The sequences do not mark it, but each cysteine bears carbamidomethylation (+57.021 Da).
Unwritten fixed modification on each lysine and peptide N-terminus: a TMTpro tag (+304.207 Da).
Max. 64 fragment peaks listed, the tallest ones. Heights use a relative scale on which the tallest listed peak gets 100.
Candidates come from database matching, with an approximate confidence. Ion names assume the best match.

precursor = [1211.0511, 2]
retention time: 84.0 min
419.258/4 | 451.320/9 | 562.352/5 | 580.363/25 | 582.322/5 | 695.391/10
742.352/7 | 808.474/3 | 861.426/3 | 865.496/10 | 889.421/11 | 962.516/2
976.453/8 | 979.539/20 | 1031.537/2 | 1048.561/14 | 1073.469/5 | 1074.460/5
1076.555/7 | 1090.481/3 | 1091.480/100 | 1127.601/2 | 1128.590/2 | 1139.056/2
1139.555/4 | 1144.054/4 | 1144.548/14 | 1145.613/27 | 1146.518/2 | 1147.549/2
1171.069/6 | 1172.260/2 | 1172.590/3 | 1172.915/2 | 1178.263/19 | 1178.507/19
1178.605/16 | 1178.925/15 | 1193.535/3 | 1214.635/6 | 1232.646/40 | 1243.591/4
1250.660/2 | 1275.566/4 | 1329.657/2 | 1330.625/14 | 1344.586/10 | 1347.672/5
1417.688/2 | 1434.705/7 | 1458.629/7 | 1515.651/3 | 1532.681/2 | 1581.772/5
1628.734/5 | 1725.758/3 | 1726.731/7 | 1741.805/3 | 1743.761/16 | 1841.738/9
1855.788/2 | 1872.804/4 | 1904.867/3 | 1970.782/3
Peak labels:
y_1 +K: 451.320
y_2 +E: 580.363
y_3 +D: 695.391
y_4 +I: 808.474
y_5 +G: 865.496
y_6 +N: 979.539
y_8 +PS(ph): 1243.591
y_9 +S: 1330.625
y_11 +SD: 1532.681
b_1 +N: 419.258
b_2 +Y: 582.322
b_3 +C: 742.352
b_4 +F: 889.421
b_5 +S: 976.453
b_6 +D: 1091.480
b_7 +S: 1178.507
b_8 +P: 1275.566
b_13: 1841.738
b_14 +E: 1970.782
y_2-18: 562.352
y_6-17: 962.516
y_7-98: 1048.561
y_8-98: 1145.613
y_9-98: 1232.646
y_10-98: 1347.672
y_11-98: 1434.705
y_12-98: 1581.772
y_13-98: 1741.805
y_14-98: 1904.867
b_6-18: 1073.469
b_6-17: 1074.460
b_9-98: 1344.586
b_10-98: 1458.629
b_11-98: 1515.651
b_12-98: 1628.734
b_13-98: 1743.761
b_14-98: 1872.804
a_4: 861.426
Peptide call: NYCFSDSPS(ph)NGIDEK - 0.99
Calculated mass: 2420.0853 Da; Matched intensity: 76%; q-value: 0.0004; Protein match: Uncharacterized protein (PF3D7_1014900, Q8IJP6); Residues: 65-79; Protein's organism: Plasmodium falciparum; Measured neutral mass: 2420.088 Da; Order taken from the database: none

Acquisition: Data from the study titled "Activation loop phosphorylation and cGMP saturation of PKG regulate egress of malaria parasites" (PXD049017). The sample was prepared from Plasmodium falciparum 3D7. Conditions of this sample: strain: 3D7; material: schizonts; treatment: compound 2 for 2 h then washout for 15 min; extract: phosphopeptides (SMOAC TiO2 and Fe-NTA), high pH reversed-phase fraction; tmt mix: PKG-GFP control, pkg T695A and pkg T695E lines (rapamycin treated), 3 biological x 2 technical replicates; fraction: 4. Enzyme used for proteolysis: trypsin. How were the spectra acquired? On Orbitrap Eclipse, using CID.